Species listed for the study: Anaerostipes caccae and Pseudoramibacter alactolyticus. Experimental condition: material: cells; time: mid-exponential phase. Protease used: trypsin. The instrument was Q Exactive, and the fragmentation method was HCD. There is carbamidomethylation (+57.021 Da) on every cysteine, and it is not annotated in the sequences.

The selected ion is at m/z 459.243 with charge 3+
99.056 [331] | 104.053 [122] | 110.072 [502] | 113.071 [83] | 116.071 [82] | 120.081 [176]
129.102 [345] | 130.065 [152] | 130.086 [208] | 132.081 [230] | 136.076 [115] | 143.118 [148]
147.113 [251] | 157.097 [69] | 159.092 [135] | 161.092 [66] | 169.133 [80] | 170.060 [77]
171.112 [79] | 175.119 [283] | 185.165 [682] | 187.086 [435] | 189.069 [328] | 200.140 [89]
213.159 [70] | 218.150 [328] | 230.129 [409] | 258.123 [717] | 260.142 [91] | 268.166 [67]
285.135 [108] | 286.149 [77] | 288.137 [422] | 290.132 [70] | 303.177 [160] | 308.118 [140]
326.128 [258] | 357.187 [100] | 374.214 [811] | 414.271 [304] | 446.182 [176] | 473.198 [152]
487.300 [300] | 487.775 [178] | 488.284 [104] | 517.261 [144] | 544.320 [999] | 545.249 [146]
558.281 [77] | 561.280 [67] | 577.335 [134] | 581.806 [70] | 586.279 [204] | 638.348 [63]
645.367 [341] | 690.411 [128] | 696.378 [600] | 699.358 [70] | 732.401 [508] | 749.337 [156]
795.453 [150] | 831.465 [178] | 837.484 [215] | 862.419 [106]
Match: AWMGVVSTGLAQR
Est. probability: 99%
Theoretical neutral mass: 1374.7078 Da | Share of listed intensity explained: 42% | Backbone bonds with an ion: 10 of 12 | Protein: Acyl-CoA dehydrogenase, C-terminal domain protein (HMP0721_1528, E6MHP3) | Position in protein: 243-255 | Species: Pseudoramibacter alactolyticus
Fragment assignments:
99.056 [331] unassigned | 104.053 [122] immonium M | 110.072 [502] unassigned | 113.071 [83] unassigned | 116.071 [82] unassigned | 120.081 [176] unassigned
129.102 [345] unassigned | 130.065 [152] unassigned | 130.086 [208] unassigned | 132.081 [230] unassigned | 136.076 [115] unassigned | 143.118 [148] unassigned
147.113 [251] unassigned | 157.097 [69] unassigned | 159.092 [135] immonium W | 161.092 [66] unassigned | 169.133 [80] unassigned | 170.060 [77] unassigned
171.112 [79] unassigned | 175.119 [283] y1 | 185.165 [682] unassigned | 187.086 [435] unassigned | 189.069 [328] unassigned | 200.140 [89] unassigned
213.159 [70] unassigned | 218.150 [328] unassigned | 230.129 [409] a2 | 258.123 [717] b2 | 260.142 [91] unassigned | 268.166 [67] unassigned
285.135 [108] unassigned | 286.149 [77] y2-NH3 | 288.137 [422] internal MGV | 290.132 [70] unassigned | 303.177 [160] y2 | 308.118 [140] unassigned
326.128 [258] unassigned | 357.187 [100] y3-NH3 | 374.214 [811] y3 | 414.271 [304] unassigned | 446.182 [176] b4 | 473.198 [152] unassigned
487.300 [300] y4 | 487.775 [178] unassigned | 488.284 [104] unassigned | 517.261 [144] a5 | 544.320 [999] y5 | 545.249 [146] b5
558.281 [77] unassigned | 561.280 [67] unassigned | 577.335 [134] unassigned | 581.806 [70] unassigned | 586.279 [204] unassigned | 638.348 [63] unassigned
645.367 [341] y6 | 690.411 [128] unassigned | 696.378 [600] unassigned | 699.358 [70] unassigned | 732.401 [508] y7 | 749.337 [156] unassigned
795.453 [150] unassigned | 831.465 [178] y8 | 837.484 [215] unassigned | 862.419 [106] unassigned